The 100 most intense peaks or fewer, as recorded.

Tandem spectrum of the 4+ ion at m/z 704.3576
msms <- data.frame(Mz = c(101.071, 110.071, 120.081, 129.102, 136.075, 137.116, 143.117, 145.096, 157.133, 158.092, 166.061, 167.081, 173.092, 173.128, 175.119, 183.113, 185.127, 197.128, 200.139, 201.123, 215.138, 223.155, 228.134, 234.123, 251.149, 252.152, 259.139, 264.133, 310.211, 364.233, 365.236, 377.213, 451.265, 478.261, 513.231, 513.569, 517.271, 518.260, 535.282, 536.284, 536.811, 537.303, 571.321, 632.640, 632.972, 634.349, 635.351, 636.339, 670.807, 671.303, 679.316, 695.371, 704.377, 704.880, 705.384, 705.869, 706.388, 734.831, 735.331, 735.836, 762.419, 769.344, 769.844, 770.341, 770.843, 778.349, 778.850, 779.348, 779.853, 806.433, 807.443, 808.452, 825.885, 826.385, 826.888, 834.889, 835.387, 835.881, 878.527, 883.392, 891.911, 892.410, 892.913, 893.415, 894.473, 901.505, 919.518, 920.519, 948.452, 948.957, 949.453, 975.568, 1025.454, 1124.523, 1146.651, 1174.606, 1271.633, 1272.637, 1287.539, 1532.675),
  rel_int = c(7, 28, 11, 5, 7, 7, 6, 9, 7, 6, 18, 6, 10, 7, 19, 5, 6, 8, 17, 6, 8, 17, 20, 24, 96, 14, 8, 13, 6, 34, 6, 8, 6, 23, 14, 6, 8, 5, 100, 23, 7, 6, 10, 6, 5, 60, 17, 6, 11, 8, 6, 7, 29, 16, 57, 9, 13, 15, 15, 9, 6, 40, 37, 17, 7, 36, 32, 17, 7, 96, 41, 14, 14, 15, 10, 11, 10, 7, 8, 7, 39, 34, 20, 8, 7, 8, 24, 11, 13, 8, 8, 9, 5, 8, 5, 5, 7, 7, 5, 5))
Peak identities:
175.119 → y1
377.213 → y3
478.261 → y4
535.282 → y5
634.349 → y6
806.433 → y8
919.518 → y9
1146.651 → y11
251.149 → b2
364.233 → b3
451.265 → b4
1025.454 → b8
513.231 → b8^2
1124.523 → b9
670.807 → b11^2
734.831 → b12^2
778.349 → b13^2
834.889 → b14^2
891.911 → b15^2
948.452 → b16^2
632.640 → b16^3
158.092 → y1-NH3
259.139 → y2-NH3
517.271 → y5-H2O
518.260 → y5-NH3
901.505 → y9-H2O
769.344 → b13-H2O^2
825.885 → b14-H2O^2
883.392 → b15-NH3^2
223.155 → a2
145.096 → int TA-CO
173.092 → int TA
173.128 → int LS-CO
183.113 → int LS-H2O
197.128 → int LT-H2O
200.139 → int IN-CO
201.123 → int LS
215.138 → int LT
228.134 → int IN
101.071 → Q immonium
110.071 → H immonium
136.075 → Y immonium
252.152 → b2 isotope
365.236 → b3 isotope
536.284 → y5 isotope
632.972 → b16^3 isotope
635.351 → y6 isotope
671.303 → b11^2 isotope
735.331 → b12^2 isotope
735.836 → b12^2 2nd isotope
769.844 → b13-H2O^2 isotope
770.341 → b13-H2O^2 2nd isotope
770.843 → b13-H2O^2 3rd isotope
778.850 → b13^2 isotope
779.348 → b13^2 2nd isotope
779.853 → b13^2 3rd isotope
807.443 → y8 isotope
808.452 → y8 2nd isotope
826.385 → b14-H2O^2 isotope
826.888 → b14-H2O^2 2nd isotope
835.387 → b14^2 isotope
892.410 → b15^2 isotope
892.913 → b15^2 2nd isotope
893.415 → b15^2 3rd isotope
920.519 → y9 isotope
948.957 → b16^2 isotope
949.453 → b16^2 2nd isotope
Best hit: LHLSYC[+57.0215]NHVTDQSINLLTAVGTTTR
Probability: 99%
Elemental formula: C120H196N36O40S; Calculated mass: 2813.4130 Da; Error: -4.2 ppm; Explained intensity: 78%; Protein's organism: Homo sapiens; Observed mass: 2813.401 Da; Order not shown by the fragments: L1-H2, Y5-H8, T10-D11, T18-A19

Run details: The sample under study is from Homo sapiens. Sample details: strain: HEK293T; material: nuclear extract pull-down; extract: mononucleosome pull-down, in-gel digest; bait: H2AK119ub1 mononucleosome and unmodified H2A mononucleosome mixed. Protease: trypsin. These are HCD spectra acquired on Q Exactive.